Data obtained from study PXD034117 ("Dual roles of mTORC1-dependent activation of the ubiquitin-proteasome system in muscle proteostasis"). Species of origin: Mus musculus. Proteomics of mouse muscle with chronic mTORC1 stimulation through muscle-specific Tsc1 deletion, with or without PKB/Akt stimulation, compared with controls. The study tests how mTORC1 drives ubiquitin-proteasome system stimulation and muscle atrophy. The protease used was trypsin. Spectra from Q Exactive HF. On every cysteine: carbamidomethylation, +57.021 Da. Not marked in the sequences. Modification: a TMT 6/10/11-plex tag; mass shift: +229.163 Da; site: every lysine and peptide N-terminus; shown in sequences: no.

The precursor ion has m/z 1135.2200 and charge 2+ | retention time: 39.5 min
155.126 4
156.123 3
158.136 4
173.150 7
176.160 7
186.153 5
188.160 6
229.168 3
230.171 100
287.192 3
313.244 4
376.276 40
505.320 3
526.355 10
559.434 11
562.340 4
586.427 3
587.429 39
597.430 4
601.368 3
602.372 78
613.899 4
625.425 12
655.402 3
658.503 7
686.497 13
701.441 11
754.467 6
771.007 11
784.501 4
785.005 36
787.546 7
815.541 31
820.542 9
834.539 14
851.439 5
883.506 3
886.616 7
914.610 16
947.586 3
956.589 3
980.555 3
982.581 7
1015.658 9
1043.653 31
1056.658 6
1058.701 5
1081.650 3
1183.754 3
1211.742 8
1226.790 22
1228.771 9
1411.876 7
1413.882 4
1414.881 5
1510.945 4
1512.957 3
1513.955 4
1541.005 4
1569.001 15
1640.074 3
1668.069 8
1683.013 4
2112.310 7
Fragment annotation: 230.171 [tag ion], 376.276 [y1], 505.320 [y2], 526.355 [int. PAK], 559.434 [a1], 562.340 [b6-NH3(2+)], 587.429 [b1], 602.372 [y3], 613.899 [y7(2+)], 625.425 [int. PAKV], 655.402 [int. EPAK], 658.503 [a2], 686.497 [b2], 701.441 [y4], 785.005 [b8(2+)], 787.546 [a3], 815.541 [b3], 834.539 [b9(2+)], 886.616 [a4], 914.610 [b4], 947.586 [b11(2+)], 1015.658 [a5], 1043.653 [b5], 1058.701 [y5], 1183.754 [a7], 1211.742 [b7], 1226.790 [y7], 1541.005 [a8], 1569.001 [b8], 1640.074 [a9], 1668.069 [b9], 1683.013 [y11]
Likeliest peptide: KVEVEPAKVPEK
ID confidence: 99%
Elemental formula: C93[13C]16H185N19[15N]4O27 | Theoretical neutral mass: 2268.4228 Da | Intensity explained: 78% | Cleavages seen: 10 of 11 | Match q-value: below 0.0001 | Protein: Titin (Ttn, A2ASS6) | Residues: 10424-10435 | Organism: Mus musculus | Observed mass: 2268.425 Da | Order taken from the database: P6-A7